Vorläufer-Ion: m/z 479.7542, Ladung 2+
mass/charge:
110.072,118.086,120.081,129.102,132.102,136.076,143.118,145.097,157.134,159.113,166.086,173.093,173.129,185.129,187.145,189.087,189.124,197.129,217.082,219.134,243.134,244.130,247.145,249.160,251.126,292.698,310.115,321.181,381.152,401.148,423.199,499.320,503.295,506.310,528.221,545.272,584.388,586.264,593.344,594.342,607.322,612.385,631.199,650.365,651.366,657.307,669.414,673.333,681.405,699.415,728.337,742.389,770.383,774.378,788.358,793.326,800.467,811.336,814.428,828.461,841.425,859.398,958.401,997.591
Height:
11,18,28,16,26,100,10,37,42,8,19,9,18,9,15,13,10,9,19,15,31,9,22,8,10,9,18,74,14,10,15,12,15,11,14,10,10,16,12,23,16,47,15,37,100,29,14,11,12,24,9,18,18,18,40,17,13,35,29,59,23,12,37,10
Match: ALDGHLYAV [highly likely]
PTMs: none | Chemical formula: C44H67N11O13 | Calculated monoisotopic mass: 957.4920 Da | Error: +1.9 ppm | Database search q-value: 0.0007 | Source protein: Kelch repeat and BTB domain-containing protein 11 (KBTBD11, O94819) | Taxon: Homo sapiens | Observed mass: 957.494 Da
Interpreted peaks: 110.072 -> imm(H), 118.086 -> y1, 136.076 -> imm(Y), 157.134 -> a2, 185.129 -> b2, 189.124 -> y2, 607.322 -> b6, 742.389 -> a7, 770.383 -> b7, 774.378 -> y7, 841.425 -> b8

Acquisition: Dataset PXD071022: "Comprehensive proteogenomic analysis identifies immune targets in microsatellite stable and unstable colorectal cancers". The material is from Homo sapiens. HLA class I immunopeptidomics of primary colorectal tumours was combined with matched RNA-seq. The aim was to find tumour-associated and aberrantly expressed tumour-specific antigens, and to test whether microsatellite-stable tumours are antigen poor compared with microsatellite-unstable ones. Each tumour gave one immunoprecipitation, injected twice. Recorded for this sample: material: primary tumor tissue (colon); clinical group: colorectal adenocarcinoma; extract: HLA class I peptides (W6/32 immunoprecipitation). No protease digestion was performed before the peptides were measured. Acquisition instrument: Orbitrap Ascend.